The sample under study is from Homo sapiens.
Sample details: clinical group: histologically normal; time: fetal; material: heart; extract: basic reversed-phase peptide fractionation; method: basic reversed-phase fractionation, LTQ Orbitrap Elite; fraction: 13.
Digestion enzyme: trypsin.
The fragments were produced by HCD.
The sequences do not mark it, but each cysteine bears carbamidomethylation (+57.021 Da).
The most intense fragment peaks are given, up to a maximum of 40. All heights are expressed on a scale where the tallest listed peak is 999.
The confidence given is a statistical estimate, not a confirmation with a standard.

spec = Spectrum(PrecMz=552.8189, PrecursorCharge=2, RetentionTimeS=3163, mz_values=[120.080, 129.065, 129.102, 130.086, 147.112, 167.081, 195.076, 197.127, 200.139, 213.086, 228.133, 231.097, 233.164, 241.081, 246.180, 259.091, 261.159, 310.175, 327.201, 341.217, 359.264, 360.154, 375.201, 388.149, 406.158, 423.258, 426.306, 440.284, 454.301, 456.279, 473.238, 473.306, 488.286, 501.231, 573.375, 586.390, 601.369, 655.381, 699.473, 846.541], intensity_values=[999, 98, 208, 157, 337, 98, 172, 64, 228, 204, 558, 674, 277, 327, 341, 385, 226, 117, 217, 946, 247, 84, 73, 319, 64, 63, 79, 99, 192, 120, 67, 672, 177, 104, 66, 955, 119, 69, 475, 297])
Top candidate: Q[Deamidated]EFLINLVK
Confidence in the match: 0.99
Formula: C52H85N11O15
Bond coverage: 7 of 8
Source protein: Alpha-fetoprotein (AFP, P02771)
Location: 550-558
Measured neutral mass: 1103.623 Da
Assignments:
- y1, 147.112
- y2, 246.180
- y3, 359.264
- y4, 473.306
- y5, 586.390
- y6, 699.473
- y7, 846.541
- b2, 259.091
- b3, 406.158
- y1-H2O, 129.102
- y1-NH3, 130.086
- y4-NH3, 456.279
- b2-H2O, 241.081
- b3-H2O, 388.149
- b4-H2O, 501.231
- a2, 231.097
- int. IN-CO, 200.139
- int. IN, 228.133
- int. FL-CO, 233.164
- int. FL, 261.159
- int. NLV, 327.201
- int. LIN, 341.217
- int. INLV, 440.284
- int. LINL, 454.301
- int. FLIN, 488.286
- immonium F, 120.080